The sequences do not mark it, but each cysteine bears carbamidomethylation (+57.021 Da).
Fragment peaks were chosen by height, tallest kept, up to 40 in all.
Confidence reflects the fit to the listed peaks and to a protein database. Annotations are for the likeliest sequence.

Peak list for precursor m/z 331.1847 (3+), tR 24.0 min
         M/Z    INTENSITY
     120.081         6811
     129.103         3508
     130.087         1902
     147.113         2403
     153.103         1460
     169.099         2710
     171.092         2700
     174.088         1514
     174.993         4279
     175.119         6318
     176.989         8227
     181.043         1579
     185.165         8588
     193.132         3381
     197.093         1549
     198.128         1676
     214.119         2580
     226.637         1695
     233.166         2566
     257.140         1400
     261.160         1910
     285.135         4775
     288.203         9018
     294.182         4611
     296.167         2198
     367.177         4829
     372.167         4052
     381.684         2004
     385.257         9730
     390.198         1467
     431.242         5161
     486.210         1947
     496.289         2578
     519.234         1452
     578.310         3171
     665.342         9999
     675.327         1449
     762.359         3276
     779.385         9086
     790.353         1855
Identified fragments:
120.081	immonium F
129.103	y1-H2O
130.087	y1-NH3
147.113	y1
185.165	a2
294.182	y2
372.167	SFH internal
381.684	y6-NH3^2+
390.198	y6^2+
431.242	y3
486.210	NSFH internal
519.234	SFHF internal
578.310	y4
665.342	y5
762.359	y6-NH3
779.385	y6
Match: IVNSFHFK
Conf.: confident, 99%
PTMs: none; Theoretical neutral mass: 990.5287 Da; Precursor error: +3.6 ppm; Bond coverage: 6 of 7; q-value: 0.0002; Neutral mass: 990.532 Da

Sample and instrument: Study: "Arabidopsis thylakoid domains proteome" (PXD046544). The sample was taken from Arabidopsis thaliana. Recorded for this sample: strain: Col-0; genotype: wild type; material: thylakoid stroma lamellae fraction. The enzyme used for digestion was trypsin. MS2 spectra: HCD, acquired on Q Exactive.